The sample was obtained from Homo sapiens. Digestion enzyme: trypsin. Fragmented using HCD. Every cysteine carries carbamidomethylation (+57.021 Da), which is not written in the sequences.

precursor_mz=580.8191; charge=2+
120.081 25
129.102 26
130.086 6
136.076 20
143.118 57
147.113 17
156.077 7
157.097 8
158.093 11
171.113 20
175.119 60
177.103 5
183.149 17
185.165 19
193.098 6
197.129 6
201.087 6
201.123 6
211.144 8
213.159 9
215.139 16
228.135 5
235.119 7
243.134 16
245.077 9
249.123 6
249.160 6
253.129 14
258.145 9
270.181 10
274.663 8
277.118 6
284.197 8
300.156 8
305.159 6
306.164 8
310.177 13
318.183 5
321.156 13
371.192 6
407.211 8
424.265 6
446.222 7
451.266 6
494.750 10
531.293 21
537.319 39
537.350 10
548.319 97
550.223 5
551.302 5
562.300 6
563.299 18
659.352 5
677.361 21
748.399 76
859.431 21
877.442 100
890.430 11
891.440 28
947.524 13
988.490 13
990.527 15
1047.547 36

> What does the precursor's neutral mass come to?
1159.624 Da, obtained as 2 × (m/z − 1.00728).

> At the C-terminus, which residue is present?
R, arginine.

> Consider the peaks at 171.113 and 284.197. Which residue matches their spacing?
Gap 113.084: leucine or isoleucine (L/I), residue mass 113.084.

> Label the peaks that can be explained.
m/z 877.442: y7
m/z 548.319: y4
m/z 748.399: y6
m/z 175.119: y1
m/z 143.118: a2
m/z 1047.547: y9
m/z 859.431: y7-H2O
m/z 531.293: y4-NH3
m/z 677.361: y5
m/z 136.076: imm. Y
m/z 171.113: b2
m/z 183.149: internal-PL-CO
m/z 243.134: internal-IQ(deam)
m/z 215.139: internal-IQ(deam)-CO
m/z 990.527: y8
m/z 321.156: y2-NH3
m/z 158.093: y1-NH3
m/z 300.156: internal-GIQ(deam)
m/z 211.144: internal-PL
m/z 284.197: b3
m/z 451.266: y3
m/z 371.192: internal-GIQ(deam)A
m/z 201.087: internal-Q(deam)A
m/z 659.352: y5-H2O

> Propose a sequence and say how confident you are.
LGIQ(deam)AEPLYR
ID confidence: 99%

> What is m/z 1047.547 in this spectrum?
The peak at m/z 1047.547 comes from y9, that is, the last 9 residues (GIQAEPLYR), charge 1+.